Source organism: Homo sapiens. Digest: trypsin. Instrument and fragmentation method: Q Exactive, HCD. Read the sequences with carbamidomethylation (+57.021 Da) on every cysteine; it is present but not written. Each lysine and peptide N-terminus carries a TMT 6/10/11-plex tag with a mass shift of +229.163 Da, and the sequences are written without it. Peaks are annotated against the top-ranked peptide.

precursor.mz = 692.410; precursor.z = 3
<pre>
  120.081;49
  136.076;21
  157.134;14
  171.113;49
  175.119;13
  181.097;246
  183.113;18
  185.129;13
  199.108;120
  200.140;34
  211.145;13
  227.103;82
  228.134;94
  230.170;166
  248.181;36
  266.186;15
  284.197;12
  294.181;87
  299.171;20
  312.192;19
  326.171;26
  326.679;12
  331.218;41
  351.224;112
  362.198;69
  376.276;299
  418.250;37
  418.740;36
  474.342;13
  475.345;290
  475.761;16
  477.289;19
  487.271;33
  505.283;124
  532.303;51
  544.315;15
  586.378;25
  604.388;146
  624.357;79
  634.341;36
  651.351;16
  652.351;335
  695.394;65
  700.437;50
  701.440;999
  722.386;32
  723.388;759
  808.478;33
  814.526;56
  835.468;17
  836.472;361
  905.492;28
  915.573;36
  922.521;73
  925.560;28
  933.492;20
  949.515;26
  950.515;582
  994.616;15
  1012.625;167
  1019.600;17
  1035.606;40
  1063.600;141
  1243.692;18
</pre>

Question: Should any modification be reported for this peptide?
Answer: No, none to report.

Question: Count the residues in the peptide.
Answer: 15 residues long.

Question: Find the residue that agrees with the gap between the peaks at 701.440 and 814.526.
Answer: Delta = 113.086; match: leucine or isoleucine (L/I) (residue mass 113.084).

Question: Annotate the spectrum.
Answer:
  376.276 y1+
  475.345 y2+
  604.388 y3+
  701.440 y4+
  351.224 y4++
  814.526 y5+
  915.573 y6+
  1012.625 y7+
  331.218 b1+
  418.250 b2+
  505.283 b3+
  652.351 b4+
  723.388 b5+
  836.472 b6+
  950.515 b7+
  1063.600 b8+
  586.378 y3-H2O+
  294.181 y3-NH3++
  994.616 y7-H2O+
  487.271 b3-H2O+
  634.341 b4-H2O+
  933.492 b7-NH3+
  1243.692 b10-H2O+
  477.289 a3+
  624.357 a4+
  695.394 a5+
  808.478 a6+
  922.521 a7+
  1035.606 a8+
  157.134 AL-CO internal
  171.113 PT-CO internal
  181.097 PT-H2O internal
  185.129 AL internal
  199.108 PT internal
  200.140 LN-CO internal
  211.145 LP internal
  227.103 PE internal
  228.134 LN internal
  299.171 ALN internal
  312.192 LPT internal
  326.171 PEV internal
  120.081 immonium F
  230.170 whole tag

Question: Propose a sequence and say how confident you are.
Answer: TSSFALNLPTLPEVK
How sure: firm
Alternatives: none close

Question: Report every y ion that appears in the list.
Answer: y1, y2, y3, y4, y5, y6 and y7.

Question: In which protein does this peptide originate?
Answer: Apolipoprotein B-100 (APOB, P04114), residues 3776 to 3790.